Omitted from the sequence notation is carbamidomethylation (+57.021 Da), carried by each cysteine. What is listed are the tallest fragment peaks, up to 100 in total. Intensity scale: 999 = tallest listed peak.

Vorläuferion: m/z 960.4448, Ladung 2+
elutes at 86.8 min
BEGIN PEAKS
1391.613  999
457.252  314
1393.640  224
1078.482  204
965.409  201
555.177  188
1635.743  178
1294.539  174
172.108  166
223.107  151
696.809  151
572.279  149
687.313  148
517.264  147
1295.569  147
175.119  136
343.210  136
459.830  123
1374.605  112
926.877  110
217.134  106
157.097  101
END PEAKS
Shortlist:
  VGAGPFPSELYDN(+0.98)DNPAR (confident)
Molecular formula: C84H122N22O30
Calculated mass: 1918.8697 Da
Mass error: +2.8 ppm
Protein: Adenylosuccinate synthetase (purA, Q1LLK1)
Protein positions: 281-298
Organism: Cupriavidus metallidurans
Measured neutral mass: 1918.875 Da
Interpreted peaks: 1391.613 [y_12], 457.252 [y_4], 1078.482 [y_9], 965.409 [y_8], 1635.743 [y_14], 1294.539 [y_11], 572.279 [y_5], 687.313 [y_6], 175.119 [y_1], 343.210 [y_3], 1374.605 [y_12-NH3], 157.097 [b_2]

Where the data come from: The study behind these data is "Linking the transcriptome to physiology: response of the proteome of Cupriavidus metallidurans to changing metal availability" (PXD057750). The sample is from Cupriavidus metallidurans CH34. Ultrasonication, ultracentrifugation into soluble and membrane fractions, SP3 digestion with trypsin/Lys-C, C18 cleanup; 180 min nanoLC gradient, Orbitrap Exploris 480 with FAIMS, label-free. Sample details: medium: Tris-buffered mineral salt medium with sodium gluconate. The sample was digested using trypsin. Measured on Orbitrap Exploris 480 (HCD).